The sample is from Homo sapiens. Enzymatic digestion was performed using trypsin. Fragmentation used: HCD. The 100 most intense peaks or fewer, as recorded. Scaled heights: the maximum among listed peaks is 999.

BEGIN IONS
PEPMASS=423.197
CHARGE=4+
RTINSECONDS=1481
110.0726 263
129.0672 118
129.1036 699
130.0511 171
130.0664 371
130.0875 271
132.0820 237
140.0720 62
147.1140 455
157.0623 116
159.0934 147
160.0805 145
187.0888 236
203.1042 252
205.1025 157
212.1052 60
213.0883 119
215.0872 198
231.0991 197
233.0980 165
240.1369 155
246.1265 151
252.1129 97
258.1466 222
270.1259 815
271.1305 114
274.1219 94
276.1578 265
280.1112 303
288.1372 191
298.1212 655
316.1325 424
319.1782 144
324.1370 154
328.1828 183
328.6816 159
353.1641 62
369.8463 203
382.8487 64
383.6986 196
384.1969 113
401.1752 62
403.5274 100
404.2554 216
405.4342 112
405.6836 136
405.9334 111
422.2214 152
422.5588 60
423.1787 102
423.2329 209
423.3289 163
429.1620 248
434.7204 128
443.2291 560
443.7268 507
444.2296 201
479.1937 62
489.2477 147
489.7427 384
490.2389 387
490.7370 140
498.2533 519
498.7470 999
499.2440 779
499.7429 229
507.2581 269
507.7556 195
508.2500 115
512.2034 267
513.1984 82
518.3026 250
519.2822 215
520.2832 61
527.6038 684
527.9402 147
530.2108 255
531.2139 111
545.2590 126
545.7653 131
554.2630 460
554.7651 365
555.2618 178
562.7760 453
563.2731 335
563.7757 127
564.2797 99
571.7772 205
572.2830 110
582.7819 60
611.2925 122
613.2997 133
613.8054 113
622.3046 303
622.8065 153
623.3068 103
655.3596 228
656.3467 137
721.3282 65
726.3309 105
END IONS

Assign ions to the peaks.
498.7470  y8-NH3++
499.2440  y8-NH3++ isotope
129.1036  y1-H2O
298.1212  b2-H2O
443.2291  y7++
498.2533  y8-H2O++
443.7268  y7++ isotope
147.1140  y1
562.7760  y9-H2O++
316.1325  b2
563.2731  y9-H2O++ isotope
622.3046  y10++
130.0875  y1-NH3
507.2581  y8++
276.1578  y2
110.0726  Imm-H
530.2108  b4-H2O
203.1042  internal TQ(+0.98)-CO
518.3026  y4
429.1620  b3-H2O
499.7429  y8-NH3++ 2nd isotope
655.3596  y5
258.1466  y2-H2O
404.2554  y3
571.7772  y9++
444.2296  y7++ 2nd isotope
215.0872  internal MT-H2O
231.0991  internal TQ(+0.98)
383.6986  y6-H2O++
507.7556  y8++ isotope
288.1372  a2
328.1828  y5++
233.0980  internal MT
328.6816  y5++ isotope
205.1025  internal MT-CO
622.8065  y10++ isotope
159.0934  Imm-W
319.1782  y5-H2O++
613.2997  y10-H2O++
434.7204  y7-NH3++
563.7757  y9-H2O++ 2nd isotope
213.0883  internal TQ(+0.98)-H2O
384.1969  y6-H2O++ isotope
613.8054  y10-H2O++ isotope
531.2139  b4-H2O isotope
572.2830  y9++ isotope
623.3068  y10++ 2nd isotope
564.2797  y9-H2O++ 3rd isotope
252.1129  internal HN

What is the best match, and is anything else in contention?
EWMTQ(+0.98)QTEHNKEK
Certainty: 0.90
Other possibilities: EWMTQQ(+0.98)TEHNKEK (prob. 0.10)

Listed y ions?
y1, y2, y3, y4, y5, y7, y8, y9 and y10.